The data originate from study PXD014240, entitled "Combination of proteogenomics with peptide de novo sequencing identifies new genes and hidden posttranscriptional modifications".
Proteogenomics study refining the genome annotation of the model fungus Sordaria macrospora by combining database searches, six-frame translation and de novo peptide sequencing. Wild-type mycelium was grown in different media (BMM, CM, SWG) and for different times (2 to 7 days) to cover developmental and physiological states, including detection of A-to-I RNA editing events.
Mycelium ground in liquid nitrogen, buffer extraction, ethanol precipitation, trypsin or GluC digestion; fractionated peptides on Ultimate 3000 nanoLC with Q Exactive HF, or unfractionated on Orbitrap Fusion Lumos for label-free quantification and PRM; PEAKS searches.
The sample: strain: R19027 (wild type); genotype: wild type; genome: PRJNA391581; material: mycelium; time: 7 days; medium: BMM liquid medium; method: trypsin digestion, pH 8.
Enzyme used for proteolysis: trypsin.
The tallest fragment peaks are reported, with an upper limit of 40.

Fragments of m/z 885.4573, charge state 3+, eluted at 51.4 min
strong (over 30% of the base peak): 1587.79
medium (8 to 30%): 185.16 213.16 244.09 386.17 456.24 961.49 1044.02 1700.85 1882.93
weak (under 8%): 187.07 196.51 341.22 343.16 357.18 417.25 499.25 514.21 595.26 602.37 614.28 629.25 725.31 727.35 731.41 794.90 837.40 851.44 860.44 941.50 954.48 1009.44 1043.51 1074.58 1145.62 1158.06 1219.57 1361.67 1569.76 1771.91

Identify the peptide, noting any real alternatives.
#1 IVQDLGEQALPESEALTEEGKAAQK: 99%

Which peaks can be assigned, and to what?
ion	m/z
a2	185.16
int. GE	187.07
b2	213.16
int. QD	244.09
b3	341.22
int. VQD	343.16
int. QDL	357.18
int. GEQA	386.17
y4	417.25
b4	456.24
int. PESEA	514.21
y6	602.37
y7	731.41
y8	860.44
b9	954.48
y9	961.49
y20^2	1043.51
y10	1074.58
y11	1145.62
y13	1361.67
y15-H2O	1569.76
y15	1587.79
y16	1700.85
y17	1771.91
y18-NH3	1882.93

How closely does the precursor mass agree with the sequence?
Calculated m/z 885.4555 implies an error of +2.0 ppm.

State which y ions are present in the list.
y4, y6, y7, y8, y9, y10, y11, y13, y15, y16, y17 and y20.

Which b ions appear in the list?
b2, b3, b4 and b9.

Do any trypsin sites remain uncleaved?
1; cleavage was missed after K21.